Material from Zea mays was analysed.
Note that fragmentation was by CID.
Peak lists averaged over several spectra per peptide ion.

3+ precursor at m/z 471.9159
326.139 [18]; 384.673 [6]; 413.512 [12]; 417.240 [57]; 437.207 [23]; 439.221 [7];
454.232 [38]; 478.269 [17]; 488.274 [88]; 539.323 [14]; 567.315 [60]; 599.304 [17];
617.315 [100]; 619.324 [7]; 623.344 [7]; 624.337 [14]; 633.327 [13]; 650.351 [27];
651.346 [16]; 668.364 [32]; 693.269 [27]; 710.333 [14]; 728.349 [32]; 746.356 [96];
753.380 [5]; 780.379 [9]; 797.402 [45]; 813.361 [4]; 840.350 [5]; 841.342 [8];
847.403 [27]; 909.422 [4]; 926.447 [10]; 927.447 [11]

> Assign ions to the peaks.
y3 417.240, y4 488.274, y5 617.315, y6 746.356, y7 847.403, b4 454.232, b5 567.315, b6 668.364, b7 797.402, b8 926.447, y5-H2O 599.304, y6-H2O 728.349, b4-NH3 437.207, b6-H2O 650.351, b7-NH3 780.379, b8-NH3 909.422, a5 539.323, int(PNN) 326.139, int(PNNL) 439.221, b6-H2O isotope 651.346, b8 isotope 927.447

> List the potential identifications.
KPNNLTEEALER
Estimated confidence: near certain
Alternatives: none

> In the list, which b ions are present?
b4, b5, b6, b7 and b8.

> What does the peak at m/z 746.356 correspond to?
The ion y6 gives the peak at m/z 746.356; it corresponds to the last 6 residues (EEALER), charge 1+.

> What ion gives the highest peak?
The ion observed at m/z 617.315 is y5. It represents the last 5 residues (EALER), charge 1+.

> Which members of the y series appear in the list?
y3, y4, y5, y6 and y7.